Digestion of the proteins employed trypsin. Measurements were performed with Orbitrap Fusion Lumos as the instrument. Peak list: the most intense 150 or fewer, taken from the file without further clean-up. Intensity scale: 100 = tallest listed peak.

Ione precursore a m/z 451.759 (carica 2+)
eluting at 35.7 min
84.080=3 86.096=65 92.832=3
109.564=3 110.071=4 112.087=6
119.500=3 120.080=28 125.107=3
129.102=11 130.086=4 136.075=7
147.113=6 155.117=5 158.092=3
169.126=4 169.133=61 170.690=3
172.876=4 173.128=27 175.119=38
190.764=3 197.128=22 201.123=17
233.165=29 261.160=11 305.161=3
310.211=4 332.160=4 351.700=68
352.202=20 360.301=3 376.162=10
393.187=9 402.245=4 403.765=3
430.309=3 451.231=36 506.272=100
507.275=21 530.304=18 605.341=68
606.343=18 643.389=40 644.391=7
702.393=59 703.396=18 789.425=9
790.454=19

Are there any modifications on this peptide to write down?
The answer is yes: dioxidation on W6.

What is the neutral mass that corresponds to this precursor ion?
901.503 Da, i.e. (m/z − 1.00728) × 2.

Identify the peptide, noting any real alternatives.
LSPVLW[Dioxidation]R (90%)

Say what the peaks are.
y1 = 175.119 | y2 = 393.187 | y3 = 506.272 | y4 = 605.341 | y5 = 702.393 | y5^2 = 351.700 | y6 = 789.425 | b2 = 201.123 | y1-17 = 158.092 | y2-17 = 376.162 | a2 = 173.128 | PV-28 internal = 169.133 | PV internal = 197.128 | PVL internal = 310.211 | LW[Dioxidation] internal = 332.160 | imm(L/I) = 86.096 | imm(R-17) = 112.087 | y5^2+i = 352.202 | y3+i = 507.275 | y4+i = 606.343 | y5+i = 703.396

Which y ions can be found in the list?
y1, y2, y3, y4, y5 and y6.

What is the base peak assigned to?
That peak, m/z 506.272, is y3: the last 3 residues (LWR), charge 1+.